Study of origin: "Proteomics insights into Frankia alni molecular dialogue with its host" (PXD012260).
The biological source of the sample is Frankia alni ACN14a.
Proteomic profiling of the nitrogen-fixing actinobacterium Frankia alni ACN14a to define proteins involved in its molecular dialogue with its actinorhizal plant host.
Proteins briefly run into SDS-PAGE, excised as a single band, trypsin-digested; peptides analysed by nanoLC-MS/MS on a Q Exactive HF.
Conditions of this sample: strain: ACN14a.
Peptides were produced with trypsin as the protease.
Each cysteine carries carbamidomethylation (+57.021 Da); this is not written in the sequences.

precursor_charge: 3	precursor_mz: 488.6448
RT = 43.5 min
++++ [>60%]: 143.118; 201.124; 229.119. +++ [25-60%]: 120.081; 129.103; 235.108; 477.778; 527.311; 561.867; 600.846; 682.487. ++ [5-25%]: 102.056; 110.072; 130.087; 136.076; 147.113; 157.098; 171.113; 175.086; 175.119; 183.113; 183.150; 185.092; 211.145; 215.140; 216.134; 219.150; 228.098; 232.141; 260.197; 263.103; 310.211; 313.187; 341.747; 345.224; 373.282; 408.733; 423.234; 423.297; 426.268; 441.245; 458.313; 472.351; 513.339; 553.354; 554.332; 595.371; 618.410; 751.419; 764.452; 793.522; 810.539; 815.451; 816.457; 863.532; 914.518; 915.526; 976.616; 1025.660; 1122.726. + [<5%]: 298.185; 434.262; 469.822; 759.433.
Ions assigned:
- 147.113: y1
- 260.197: y2
- 373.282: y3
- 472.351: y4
- 682.487: y6
- 341.747: y6++
- 810.539: y7
- 469.822: y8++
- 513.339: y9++
- 1122.726: y10
- 561.867: y10++
- 618.410: y11++
- 229.119: b2
- 129.103: y1-H2O
- 130.087: y1-NH3
- 793.522: y7-NH3
- 553.354: y10-NH3++
- 201.124: a2
- 310.211: internal PIV
- 313.187: internal PSK
- 423.297: internal PIVL
- 426.268: internal LPSK
- 441.245: internal PSKQ
- 102.056: imm(E)
ID: VELPSKQPIVLLK (confident, 99%)
Mods: none
Theoretical neutral mass: 1462.9123 Da
Precursor mass error: +0.2 ppm
Share of listed intensity explained: 47%
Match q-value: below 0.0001
Species: Frankia alni
Measured neutral mass: 1462.913 Da
Likely interfering peptide: GLGSTMVGYHLIGR (3+, m/z 487.59): b2 171.113, y1 175.119, y2 232.141, y3 345.224, y4 458.313, y5 595.371, y7 815.451, y8 914.518